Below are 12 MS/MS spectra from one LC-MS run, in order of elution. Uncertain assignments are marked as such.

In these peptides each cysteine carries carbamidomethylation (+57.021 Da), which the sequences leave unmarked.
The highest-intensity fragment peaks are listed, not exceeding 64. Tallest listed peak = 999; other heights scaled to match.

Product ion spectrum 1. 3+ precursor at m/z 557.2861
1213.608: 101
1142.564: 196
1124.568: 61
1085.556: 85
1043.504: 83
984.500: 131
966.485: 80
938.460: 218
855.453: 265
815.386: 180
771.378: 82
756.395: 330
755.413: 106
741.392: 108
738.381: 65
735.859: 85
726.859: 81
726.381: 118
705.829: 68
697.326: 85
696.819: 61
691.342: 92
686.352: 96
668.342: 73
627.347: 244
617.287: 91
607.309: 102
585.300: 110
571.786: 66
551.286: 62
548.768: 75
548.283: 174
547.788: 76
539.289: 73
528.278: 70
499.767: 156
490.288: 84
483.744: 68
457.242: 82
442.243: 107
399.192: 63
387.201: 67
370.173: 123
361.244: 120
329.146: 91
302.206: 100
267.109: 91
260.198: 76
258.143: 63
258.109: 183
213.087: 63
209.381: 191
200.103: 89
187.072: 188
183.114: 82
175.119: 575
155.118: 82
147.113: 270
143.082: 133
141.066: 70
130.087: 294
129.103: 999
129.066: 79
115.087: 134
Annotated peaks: 129.103 y1-H2O, 756.395 y6, 130.087 y1-NH3, 147.113 y1, 855.453 y7, 627.347 y5, 1142.564 y10, 187.072 internal-GE, 258.109 internal-AGE, 815.386 b9, 115.087 internal-AA-CO, 143.082 internal-AA, 984.500 y8, 361.244 y3, 585.300 b7, 607.309 y11²⁺, 1213.608 y11, 686.352 b8, 691.342 y13-H2O²⁺, 267.109 internal-EH, 329.146 internal-AAGE, 200.103 internal-AAG, 1085.556 y9, 697.326 b14-NH3²⁺, 735.859 y14²⁺, 490.288 y4, 1043.504 b11, 771.378 y15²⁺, 457.242 b5, 183.114 b2-NH3, 726.859 y14-H2O²⁺, 966.485 y8-H2O, 129.066 internal-AG, 260.198 y2, 668.342 b8-H2O, 528.278 b6, 483.744 y8-H2O²⁺, 705.829 b14²⁺, 571.786 y10²⁺, 738.381 y6-H2O, 399.192 b9-H2O²⁺, 551.286 p-H2O³⁺, 1124.568 y10-H2O, 696.819 b14-H2O²⁺
Match: KAAGEAGTEVEHETLK
Confidence: secure
Formula: C70H116N20O27 | Monoisotopic mass: 1668.8319 Da | Explained intensity: 70% | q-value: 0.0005 | Termini: one end was not made by the enzyme

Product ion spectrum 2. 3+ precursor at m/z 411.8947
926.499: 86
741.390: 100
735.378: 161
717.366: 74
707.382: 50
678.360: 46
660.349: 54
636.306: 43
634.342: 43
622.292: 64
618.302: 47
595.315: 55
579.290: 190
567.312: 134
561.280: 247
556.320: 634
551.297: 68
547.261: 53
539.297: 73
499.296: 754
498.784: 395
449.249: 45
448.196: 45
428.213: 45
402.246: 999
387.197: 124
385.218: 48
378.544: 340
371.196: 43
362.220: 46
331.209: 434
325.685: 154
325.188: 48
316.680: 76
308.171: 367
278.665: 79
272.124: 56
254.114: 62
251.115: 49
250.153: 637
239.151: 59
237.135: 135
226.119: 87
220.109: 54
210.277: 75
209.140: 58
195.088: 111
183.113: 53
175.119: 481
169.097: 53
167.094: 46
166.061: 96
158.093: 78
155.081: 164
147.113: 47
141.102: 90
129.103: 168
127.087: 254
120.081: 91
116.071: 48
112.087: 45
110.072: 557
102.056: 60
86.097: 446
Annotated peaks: 402.246 y4, 499.296 y5, 250.153 y5²⁺, 556.320 y6, 110.072 imm(H), 175.119 y1, 86.097 imm(L/I), 331.209 y3, 308.171 b3, 127.087 internal-GP-CO, 561.280 b6-H2O, 579.290 b6, 155.081 internal-GP, 735.378 b8, 195.088 internal-GH, 141.102 internal-PA-CO, 226.119 internal-GPA, 926.499 y10, 278.665 y6²⁺, 158.093 y1-NH3, 717.366 b8-H2O, 539.297 y6-NH3, 551.297 a6, 254.114 internal-P(+15.99)GT-H2O, 272.124 internal-P(+15.99)GT, 660.349 b7-H2O, 169.097 internal-PA, 707.382 a8, 251.115 internal-HP(+15.99), 385.218 y4-NH3, 325.188 internal-VGPA, 678.360 b7, 167.094 internal-GH-CO, 112.087 imm(R-NH3), 428.213 internal-P(+15.99)GTVG, 371.196 internal-P(+15.99)GTV
Match: IGHP(+15.99)GTVGPAGVR
Confidence: favoured

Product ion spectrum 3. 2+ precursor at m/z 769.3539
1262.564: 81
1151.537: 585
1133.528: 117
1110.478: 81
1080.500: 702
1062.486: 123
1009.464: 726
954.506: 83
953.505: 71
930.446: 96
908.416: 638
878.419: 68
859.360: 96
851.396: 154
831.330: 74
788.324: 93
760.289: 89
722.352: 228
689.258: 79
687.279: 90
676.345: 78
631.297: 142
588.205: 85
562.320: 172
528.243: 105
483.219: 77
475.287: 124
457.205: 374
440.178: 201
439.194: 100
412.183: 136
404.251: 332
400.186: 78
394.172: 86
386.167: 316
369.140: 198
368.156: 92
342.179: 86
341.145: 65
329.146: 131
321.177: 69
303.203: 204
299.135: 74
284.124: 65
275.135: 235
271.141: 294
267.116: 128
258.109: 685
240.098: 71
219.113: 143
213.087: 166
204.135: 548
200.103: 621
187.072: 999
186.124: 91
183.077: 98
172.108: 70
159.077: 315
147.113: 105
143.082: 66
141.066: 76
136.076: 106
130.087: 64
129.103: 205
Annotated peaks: 187.072 b2, 1009.464 y10, 1080.500 y11, 258.109 b3, 908.416 y9, 200.103 internal-AQ, 1151.537 y12, 204.135 y2, 457.205 b5, 404.251 y4, 386.167 b4, 159.077 a2, 271.141 internal-AAQ, 722.352 y7, 129.103 y1-H2O, 303.203 y3, 440.178 b5-NH3, 369.140 b4-NH3, 562.320 y6, 851.396 y8, 631.297 y13-H2O²⁺, 475.287 y5, 1062.486 y11-H2O, 1133.528 y12-H2O, 528.243 b6, 147.113 y1, 439.194 b5-H2O, 368.156 b4-H2O, 186.124 y2-H2O, 342.179 internal-AAQA, 1262.564 y13-NH3, 240.098 b3-H2O, 172.108 internal-AQ-CO, 143.082 internal-AA, 130.087 y1-NH3
Match: DAAQAATGECSATVGK picked at isotope +1
Confidence: secure
Formula: C60H101N19O26S | Monoisotopic mass: 1535.6886 Da | Explained intensity: 78% | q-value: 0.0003

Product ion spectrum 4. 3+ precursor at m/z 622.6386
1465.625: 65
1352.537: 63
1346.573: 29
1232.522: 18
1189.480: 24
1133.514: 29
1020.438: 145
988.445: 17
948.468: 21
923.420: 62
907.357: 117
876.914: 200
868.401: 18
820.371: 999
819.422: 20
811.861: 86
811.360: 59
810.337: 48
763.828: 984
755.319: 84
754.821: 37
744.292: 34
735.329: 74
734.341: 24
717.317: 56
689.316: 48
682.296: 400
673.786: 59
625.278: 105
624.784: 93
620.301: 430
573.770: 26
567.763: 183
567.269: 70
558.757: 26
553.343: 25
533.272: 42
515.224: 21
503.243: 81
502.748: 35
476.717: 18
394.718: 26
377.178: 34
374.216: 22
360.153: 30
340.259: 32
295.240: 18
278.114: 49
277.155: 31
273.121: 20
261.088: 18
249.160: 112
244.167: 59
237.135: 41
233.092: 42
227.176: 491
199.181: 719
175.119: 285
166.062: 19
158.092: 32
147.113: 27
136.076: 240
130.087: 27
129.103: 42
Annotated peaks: 820.371 y14²⁺, 763.828 y13²⁺, 199.181 a2, 227.176 b2, 620.301 y6, 682.296 y12²⁺, 175.119 y1, 136.076 imm(Y), 876.914 y15²⁺, 567.763 y10²⁺, 249.160 internal-IY-CO, 625.278 y11²⁺, 811.861 y14-NH3²⁺, 755.319 y13-NH3²⁺, 503.243 y9²⁺, 735.329 y7, 811.360 y14-H2O²⁺, 673.786 y12-NH3²⁺, 717.317 y7-H2O, 278.114 internal-YN, 533.272 y5, 754.821 y13-H2O²⁺, 377.178 y3, 340.259 b3, 158.092 y1-NH3, 277.155 internal-IY, 360.153 y3-NH3, 558.757 y10-H2O²⁺, 515.224 internal-DENR, 273.121 y2-NH3, 1232.522 y11-NH3, 868.401 y15-NH3²⁺, 988.445 y9-NH3
Match: LLIYNDENRN(+0.98)SGVSDR
Confidence: probable
Formula: C77H124N24O30 | Monoisotopic mass: 1864.8915 Da | Explained intensity: 82% | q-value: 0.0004 | From protein: Ig-like domain-containing protein (A0A452QJG8)

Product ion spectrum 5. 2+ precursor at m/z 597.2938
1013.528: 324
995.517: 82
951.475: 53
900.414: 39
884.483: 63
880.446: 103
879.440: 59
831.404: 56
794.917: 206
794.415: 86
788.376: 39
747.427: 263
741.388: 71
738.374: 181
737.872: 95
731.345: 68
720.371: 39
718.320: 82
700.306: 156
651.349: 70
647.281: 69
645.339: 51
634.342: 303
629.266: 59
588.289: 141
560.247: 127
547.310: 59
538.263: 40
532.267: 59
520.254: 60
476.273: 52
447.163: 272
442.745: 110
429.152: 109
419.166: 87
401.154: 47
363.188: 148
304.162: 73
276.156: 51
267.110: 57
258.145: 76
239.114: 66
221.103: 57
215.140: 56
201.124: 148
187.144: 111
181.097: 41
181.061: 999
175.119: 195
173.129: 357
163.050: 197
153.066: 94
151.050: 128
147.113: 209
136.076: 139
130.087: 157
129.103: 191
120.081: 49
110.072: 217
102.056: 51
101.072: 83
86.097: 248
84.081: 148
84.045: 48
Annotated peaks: nothing assigned
Match: unknown

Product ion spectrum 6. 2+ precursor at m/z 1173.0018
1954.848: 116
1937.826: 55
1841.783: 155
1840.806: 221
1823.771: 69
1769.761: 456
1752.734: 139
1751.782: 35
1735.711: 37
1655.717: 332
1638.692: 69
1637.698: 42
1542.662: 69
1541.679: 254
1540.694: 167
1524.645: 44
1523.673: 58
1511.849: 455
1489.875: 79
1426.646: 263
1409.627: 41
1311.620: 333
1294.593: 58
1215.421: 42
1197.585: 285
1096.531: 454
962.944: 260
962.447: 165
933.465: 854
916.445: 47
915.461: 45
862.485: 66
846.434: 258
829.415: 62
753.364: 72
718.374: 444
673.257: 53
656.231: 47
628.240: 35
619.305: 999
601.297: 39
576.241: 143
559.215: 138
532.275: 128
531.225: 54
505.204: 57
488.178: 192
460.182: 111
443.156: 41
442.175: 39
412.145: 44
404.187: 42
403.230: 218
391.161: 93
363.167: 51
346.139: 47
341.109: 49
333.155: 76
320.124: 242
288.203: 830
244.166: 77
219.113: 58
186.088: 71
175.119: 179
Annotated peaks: 619.305 y5, 933.465 y8, 288.203 y2, 1769.761 y15, 1096.531 y9, 718.374 y6, 1311.620 y11, 1655.717 y14, 1197.585 y10, 1426.646 y12, 846.434 y7, 1541.679 y13, 320.124 b3, 1840.806 y16, 403.230 y3, 488.178 b5-NH3, 175.119 y1, 576.241 b6, 1752.734 y15-NH3, 559.215 b6-NH3, 532.275 y4, 1954.848 y17, 391.161 b4, 333.155 internal-FAN, 186.088 internal-AN, 1823.771 y16-NH3, 1638.692 y14-NH3, 1294.593 y11-NH3, 219.113 internal-FA, 1523.673 y13-H2O, 505.204 b5, 1937.826 y17-NH3, 673.257 b7-NH3, 363.167 a4, 916.445 y8-NH3, 915.461 y8-H2O, 1524.645 y13-NH3, 1637.698 y14-H2O, 1409.627 y12-NH3, 601.297 y5-H2O
Match: GDFANANNN(+0.98)DNTYSQVSEDLR
Confidence: favoured
Could also be: GDFANANN(+0.98)NDNTYSQVSEDLR - outside chance

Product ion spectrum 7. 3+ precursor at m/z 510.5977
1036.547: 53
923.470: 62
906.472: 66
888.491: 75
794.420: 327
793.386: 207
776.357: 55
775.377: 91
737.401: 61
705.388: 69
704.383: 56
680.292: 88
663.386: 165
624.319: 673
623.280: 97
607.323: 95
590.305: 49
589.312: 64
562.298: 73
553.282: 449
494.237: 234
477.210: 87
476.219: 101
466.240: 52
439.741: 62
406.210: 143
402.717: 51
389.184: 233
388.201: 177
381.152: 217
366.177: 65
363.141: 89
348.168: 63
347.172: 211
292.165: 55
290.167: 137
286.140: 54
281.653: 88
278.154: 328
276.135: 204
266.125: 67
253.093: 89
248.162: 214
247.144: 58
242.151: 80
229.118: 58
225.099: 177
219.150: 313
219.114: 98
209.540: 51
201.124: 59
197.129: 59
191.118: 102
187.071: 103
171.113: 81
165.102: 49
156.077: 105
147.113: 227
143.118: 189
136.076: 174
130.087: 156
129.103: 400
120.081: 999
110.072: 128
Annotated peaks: 120.081 imm(F), 624.319 y5, 553.282 y4, 129.103 y1-H2O, 278.154 y2, 794.420 y7, 494.237 b4, 389.184 y3-NH3, 147.113 y1, 381.152 internal-N(+0.98)HQ, 347.172 internal-AFQ, 793.386 b7, 276.135 internal-FQ, 143.118 internal-GL-CO, 225.099 internal-N(+0.98)H-CO, 388.201 y3-H2O, 130.087 y1-NH3, 406.210 y3, 110.072 imm(H), 187.071 internal-EG, 191.118 internal-AF-CO, 476.219 b4-H2O, 219.114 internal-AF, 607.323 b5, 775.377 b7-H2O, 253.093 internal-N(+0.98)H, 477.210 b4-NH3, 171.113 internal-GL, 242.151 internal-QL, 266.125 internal-HQ, 906.472 b8, 366.177 b3, 589.312 b5-H2O, 348.168 b3-H2O, 923.470 y8, 737.401 y6, 201.124 a2, 229.118 b2, 776.357 b7-NH3, 1036.547 y9, 466.240 a4
Match: LN(+0.98)HQLEGLAFQMK
Confidence: secure
Formula: C68H108N18O20S | Monoisotopic mass: 1528.7708 Da | Explained intensity: 77% | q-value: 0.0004

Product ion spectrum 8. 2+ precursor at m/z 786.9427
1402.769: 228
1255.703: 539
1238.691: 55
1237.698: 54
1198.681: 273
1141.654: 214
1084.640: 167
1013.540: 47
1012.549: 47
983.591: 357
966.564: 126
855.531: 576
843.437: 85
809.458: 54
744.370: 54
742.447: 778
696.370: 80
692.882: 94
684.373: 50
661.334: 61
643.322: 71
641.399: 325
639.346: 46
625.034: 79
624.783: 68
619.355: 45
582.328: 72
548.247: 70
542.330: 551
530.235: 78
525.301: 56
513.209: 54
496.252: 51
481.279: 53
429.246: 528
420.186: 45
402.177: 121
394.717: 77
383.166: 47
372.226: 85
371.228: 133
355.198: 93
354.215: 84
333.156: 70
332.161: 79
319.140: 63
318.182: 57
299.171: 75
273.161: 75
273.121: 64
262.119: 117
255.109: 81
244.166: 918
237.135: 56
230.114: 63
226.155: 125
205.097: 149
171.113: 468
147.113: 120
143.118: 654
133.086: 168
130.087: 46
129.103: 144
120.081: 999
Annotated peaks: 120.081 imm(F), 244.166 y2, 742.447 y7, 143.118 a2, 855.531 y8, 542.330 y5, 1255.703 y13, 429.246 y4, 171.113 b2, 983.591 y9, 641.399 y6, 1198.681 y12, 1402.769 y14, 1141.654 y11, 1084.640 y10, 205.097 internal-FG, 129.103 y1-H2O, 371.228 internal-TVLG, 966.564 y9-NH3, 226.155 y2-H2O, 147.113 y1, 262.119 internal-FGG, 692.882 y14-H2O²⁺, 355.198 y3-NH3, 372.226 y3, 354.215 y3-H2O, 299.171 internal-LGQ, 273.121 internal-GGGT, 230.114 internal-TQ, 319.140 internal-FGGG, 318.182 b3, 525.301 y5-NH3, 1238.691 y13-H2O iso1, 1237.698 y13-H2O, 1013.540 b11-H2O, 130.087 y1-NH3, 619.355 y13-H2O²⁺
Match: AVFGGGTQLTVLGQPK
Confidence: secure
Formula: C71H117N19O21 | Monoisotopic mass: 1571.8671 Da | Explained intensity: 83% | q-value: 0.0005 | Termini: one end was not made by the enzyme

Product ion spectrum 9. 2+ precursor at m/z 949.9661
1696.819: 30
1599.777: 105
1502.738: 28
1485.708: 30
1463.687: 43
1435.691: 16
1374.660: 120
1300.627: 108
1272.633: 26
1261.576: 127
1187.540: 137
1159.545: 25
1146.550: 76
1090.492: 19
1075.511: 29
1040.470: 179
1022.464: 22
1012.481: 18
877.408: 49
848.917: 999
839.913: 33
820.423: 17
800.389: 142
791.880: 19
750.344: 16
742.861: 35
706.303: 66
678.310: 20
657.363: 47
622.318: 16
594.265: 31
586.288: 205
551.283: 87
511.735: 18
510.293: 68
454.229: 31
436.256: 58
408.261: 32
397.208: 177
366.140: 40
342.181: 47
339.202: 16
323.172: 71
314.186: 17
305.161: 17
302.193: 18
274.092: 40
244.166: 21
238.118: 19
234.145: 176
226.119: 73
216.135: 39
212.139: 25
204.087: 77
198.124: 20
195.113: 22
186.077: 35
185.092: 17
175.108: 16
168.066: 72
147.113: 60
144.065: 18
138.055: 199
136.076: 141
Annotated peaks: 848.917 y15²⁺, 397.208 b4, 234.145 y2, 800.389 y14²⁺, 136.076 imm(Y), 1261.576 y11, 1374.660 y12, 1599.777 y14, 551.283 internal-PPQLD, 1146.550 y10, 226.119 internal-PQ, 323.172 internal-PPQ, 510.293 y4, 147.113 y1, 436.256 internal-PPQL, 657.363 y5, 216.135 y2-H2O, 742.861 y13-H2O²⁺, 839.913 y15-H2O²⁺, 454.229 internal-PQLD, 1696.819 y15, 1075.511 y9, 195.113 internal-PP, 198.124 internal-PQ-CO, 791.880 y14-NH3²⁺, 185.092 b2-H2O, 820.423 y6, 339.202 internal-PQL, 175.108 a2, 622.318 internal-PPQLDA
Match: TTPPQLDAD(-18.01)GTYFLYSK
Confidence: uncertain
Could also be: TTPPQLDADGT(-18.01)YFLYSK - outside chance

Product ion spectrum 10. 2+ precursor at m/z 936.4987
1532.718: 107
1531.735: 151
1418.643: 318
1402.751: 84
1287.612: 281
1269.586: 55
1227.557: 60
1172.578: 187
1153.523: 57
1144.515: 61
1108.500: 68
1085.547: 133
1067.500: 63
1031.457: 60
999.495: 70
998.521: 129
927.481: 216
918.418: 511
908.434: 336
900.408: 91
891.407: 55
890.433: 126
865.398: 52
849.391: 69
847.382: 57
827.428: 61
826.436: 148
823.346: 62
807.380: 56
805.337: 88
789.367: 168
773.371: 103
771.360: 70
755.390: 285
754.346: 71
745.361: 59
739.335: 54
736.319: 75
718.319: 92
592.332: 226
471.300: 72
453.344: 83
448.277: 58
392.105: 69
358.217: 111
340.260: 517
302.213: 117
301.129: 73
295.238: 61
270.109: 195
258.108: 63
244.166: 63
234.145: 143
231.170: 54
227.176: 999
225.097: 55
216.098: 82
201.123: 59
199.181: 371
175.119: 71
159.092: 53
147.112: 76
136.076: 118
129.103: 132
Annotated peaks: 227.176 b2, 340.260 b3, 199.181 a2, 1418.643 y14, 755.390 y7, 1287.612 y13, 592.332 y6, 927.481 y9, 1172.578 y12, 1531.735 y15, 826.436 y8, 234.145 y2, 1085.547 y11, 129.103 y1-H2O, 998.521 y10, 136.076 imm(Y), 358.217 internal-LLM, 453.344 b4, 147.112 y1, 471.300 internal-LLLM, 201.123 internal-IS, 448.277 y4, 1269.586 y13-H2O
Match: LLLLMDSSATAYGSTISK picked at isotope +1
Confidence: secure
Formula: C82H139N19O28S | Monoisotopic mass: 1869.9758 Da | Explained intensity: 56% | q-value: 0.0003

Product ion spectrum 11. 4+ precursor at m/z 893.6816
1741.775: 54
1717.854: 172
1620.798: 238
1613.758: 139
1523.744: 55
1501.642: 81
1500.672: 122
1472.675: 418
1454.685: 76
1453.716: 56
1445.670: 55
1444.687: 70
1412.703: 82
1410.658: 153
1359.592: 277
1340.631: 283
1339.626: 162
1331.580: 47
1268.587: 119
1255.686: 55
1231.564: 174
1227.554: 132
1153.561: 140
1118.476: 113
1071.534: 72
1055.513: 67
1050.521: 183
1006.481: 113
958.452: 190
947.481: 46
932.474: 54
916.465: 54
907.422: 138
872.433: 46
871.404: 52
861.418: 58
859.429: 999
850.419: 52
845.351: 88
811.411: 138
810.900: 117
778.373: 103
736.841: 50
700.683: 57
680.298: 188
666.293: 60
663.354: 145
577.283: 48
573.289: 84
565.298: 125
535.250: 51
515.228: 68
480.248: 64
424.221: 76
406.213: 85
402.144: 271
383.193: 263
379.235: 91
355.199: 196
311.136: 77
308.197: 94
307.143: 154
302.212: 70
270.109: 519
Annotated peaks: 859.429 y15²⁺, 270.109 internal-PGD, 1472.675 b12, 1359.592 b11, 402.144 b3, 383.193 internal-LPGD, 1620.798 y14, 680.298 b11²⁺, 1050.521 y19²⁺, 1717.854 y15, 1339.626 y11, 307.143 y2, 1410.658 y12, 663.354 y5, 1153.561 y9, 907.422 y7, 565.298 internal-PPLAAD, 1268.587 y10, 810.900 y14²⁺, 1006.481 y8, 778.373 y6, 308.197 internal-LPP, 379.235 internal-PPLA, 406.213 y3, 573.289 y15³⁺, 1412.703 y25-NH3²⁺, 515.228 b4, 480.248 internal-PGDLP, 700.683 y19³⁺, 1523.744 y13, 1741.775 b15, 850.419 y15-H2O²⁺, 535.250 y4, 736.841 b12²⁺, 577.283 y9²⁺
Match: (+26.02)-SQCLSEVERDELPGDLPPLAADFVEDKEVCK
Confidence: favoured

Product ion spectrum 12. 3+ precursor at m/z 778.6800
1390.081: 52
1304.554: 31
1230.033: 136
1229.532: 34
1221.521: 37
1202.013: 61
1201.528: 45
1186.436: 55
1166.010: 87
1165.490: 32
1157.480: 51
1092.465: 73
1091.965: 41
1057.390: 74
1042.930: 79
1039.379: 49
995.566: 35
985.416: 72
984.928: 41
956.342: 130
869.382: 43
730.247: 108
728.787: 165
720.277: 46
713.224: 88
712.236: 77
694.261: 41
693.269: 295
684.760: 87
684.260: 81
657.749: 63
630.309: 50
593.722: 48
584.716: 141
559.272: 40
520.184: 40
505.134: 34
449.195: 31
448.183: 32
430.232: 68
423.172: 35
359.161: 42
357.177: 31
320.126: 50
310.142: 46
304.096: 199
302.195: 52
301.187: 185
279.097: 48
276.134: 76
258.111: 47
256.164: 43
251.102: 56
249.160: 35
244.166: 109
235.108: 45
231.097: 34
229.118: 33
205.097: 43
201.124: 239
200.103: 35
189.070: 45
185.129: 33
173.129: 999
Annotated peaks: 956.342 b8, 730.247 b6, 713.224 b6-NH3, 712.236 b6-H2O, 1057.390 b9, 1186.436 b10, 1039.379 b9-H2O, 229.118 y2-NH3
Match: QPNCDDPETEQAALAAVDYIN
Confidence: uncertain

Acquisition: The specimen is from Ursus arctos arctos. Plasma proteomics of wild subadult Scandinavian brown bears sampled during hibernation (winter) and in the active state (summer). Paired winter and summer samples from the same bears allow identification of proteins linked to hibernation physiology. The sample: material: blood plasma (EDTA); extract: 50K MWCO filter permeate. Digest: trypsin. The spectra come from Q Exactive HF, and fragmentation was by HCD.